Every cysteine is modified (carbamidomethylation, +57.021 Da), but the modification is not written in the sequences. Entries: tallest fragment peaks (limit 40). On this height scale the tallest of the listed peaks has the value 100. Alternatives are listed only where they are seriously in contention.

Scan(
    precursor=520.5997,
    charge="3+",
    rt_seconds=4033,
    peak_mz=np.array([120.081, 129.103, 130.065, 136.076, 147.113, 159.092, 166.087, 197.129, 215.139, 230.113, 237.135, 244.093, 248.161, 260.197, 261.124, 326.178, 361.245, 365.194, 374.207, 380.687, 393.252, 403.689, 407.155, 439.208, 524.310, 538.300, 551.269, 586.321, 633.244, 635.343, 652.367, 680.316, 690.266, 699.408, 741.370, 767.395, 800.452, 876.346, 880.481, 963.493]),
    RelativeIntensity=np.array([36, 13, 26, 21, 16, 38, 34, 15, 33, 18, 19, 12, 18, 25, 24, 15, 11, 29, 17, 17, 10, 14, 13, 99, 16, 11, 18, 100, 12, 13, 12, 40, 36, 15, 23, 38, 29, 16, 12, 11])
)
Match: VHQWEIDQYLTK - 0.99
Bond coverage: 10 of 11; Order taken from the database: V1-H2
Peak annotations: {"y1-18": 129.103, "Y immonium": 136.076, "y1": 147.113, "W immonium": 159.092, "b2": 237.135, "y2": 248.161, "y3": 361.245, "b3": 365.194, "internal DQY": 407.155, "y4": 524.310, "b4": 551.269, "y5-17": 635.343, "y5": 652.367, "b5": 680.316, "y6": 767.395, "y7": 880.481}

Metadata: The sample was sourced from Moorella thermoacetica ATCC 39073. Experimental condition: strain: ATCC 39073. For digestion, trypsin was used. Which instrument and fragmentation? Orbitrap Fusion Lumos and HCD.